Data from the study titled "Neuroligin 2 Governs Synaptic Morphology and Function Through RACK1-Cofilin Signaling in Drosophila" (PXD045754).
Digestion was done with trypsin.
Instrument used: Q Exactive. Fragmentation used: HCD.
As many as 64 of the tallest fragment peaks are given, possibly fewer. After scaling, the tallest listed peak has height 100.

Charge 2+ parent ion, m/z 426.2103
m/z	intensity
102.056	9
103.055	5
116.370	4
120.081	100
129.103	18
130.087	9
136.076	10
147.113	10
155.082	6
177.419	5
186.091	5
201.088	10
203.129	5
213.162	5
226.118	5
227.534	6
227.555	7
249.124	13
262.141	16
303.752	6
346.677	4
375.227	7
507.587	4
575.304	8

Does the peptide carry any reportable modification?
No reportable modification.

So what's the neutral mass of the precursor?
850.406 Da, which is the difference m/z − 1.00728 multiplied by 2.

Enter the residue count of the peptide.
Its length is 7 residues.

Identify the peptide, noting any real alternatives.
FEAELDK
Assignment confidence: 0.95

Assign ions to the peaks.
imm E: 102.056
imm F: 120.081
y1-H2O: 129.103
y1-NH3: 130.087
y1: 147.113
internal EA: 201.088
a2: 249.124
y2: 262.141
y3: 375.227
y5: 575.304

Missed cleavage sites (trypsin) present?
No site was missed.